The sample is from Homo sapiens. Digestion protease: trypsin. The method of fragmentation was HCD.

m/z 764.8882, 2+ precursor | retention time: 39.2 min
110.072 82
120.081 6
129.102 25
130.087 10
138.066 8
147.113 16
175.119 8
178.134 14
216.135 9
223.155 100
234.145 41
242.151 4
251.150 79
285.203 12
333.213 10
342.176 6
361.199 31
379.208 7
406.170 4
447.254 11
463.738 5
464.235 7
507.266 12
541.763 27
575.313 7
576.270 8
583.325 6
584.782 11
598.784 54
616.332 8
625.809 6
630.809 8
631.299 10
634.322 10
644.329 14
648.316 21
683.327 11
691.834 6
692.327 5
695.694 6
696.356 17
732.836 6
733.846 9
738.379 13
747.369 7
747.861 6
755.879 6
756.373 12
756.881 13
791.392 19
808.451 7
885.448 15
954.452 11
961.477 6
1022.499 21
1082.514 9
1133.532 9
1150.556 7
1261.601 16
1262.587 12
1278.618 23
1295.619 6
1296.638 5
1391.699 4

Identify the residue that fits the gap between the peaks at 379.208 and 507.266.
The step is 128.058; glutamine (Q) has residue mass 128.059 and matches it.

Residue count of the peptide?
12 residues in total.

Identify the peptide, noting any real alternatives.
HIQQHFYQNVSK (99%)

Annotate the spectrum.
| m/z | ion |
|---|---|
| 147.113 | y1 |
| 234.145 | y2 |
| 333.213 | y3 |
| 447.254 | y4 |
| 575.313 | y5 |
| 738.379 | y6 |
| 885.448 | y7 |
| 1022.499 | y8 |
| 1150.556 | y9 |
| 1278.618 | y10 |
| 1391.699 | y11 |
| 696.356 | y11++ |
| 251.150 | b2 |
| 379.208 | b3 |
| 507.266 | b4 |
| 644.329 | b5 |
| 791.392 | b6 |
| 954.452 | b7 |
| 1082.514 | b8 |
| 541.763 | b8++ |
| 598.784 | b9++ |
| 1295.619 | b10 |
| 648.316 | b10++ |
| 691.834 | b11++ |
| 129.102 | y1-H2O |
| 130.087 | y1-NH3 |
| 216.135 | y2-H2O |
| 1133.532 | y9-NH3 |
| 1261.601 | y10-NH3 |
| 630.809 | y10-H2O++ |
| 631.299 | y10-NH3++ |
| 361.199 | b3-H2O |
| 683.327 | b11-NH3++ |
| 223.155 | a2 |
| 616.332 | a5 |
| 755.879 | p-H2O++ |
| 756.373 | p-NH3++ |
| 242.151 | int. IQ |
| 342.176 | int. QNV |
| 406.170 | int. YQN |
| 110.072 | imm(H) |
| 120.081 | imm(F) |
| 756.881 | p-NH3++ isotope |

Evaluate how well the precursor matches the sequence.
That is an error of +2.3 ppm, since the calculated m/z is 764.8864.

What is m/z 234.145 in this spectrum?
mz=234.145; ion=y2; description=the last 2 residues (SK), charge 1+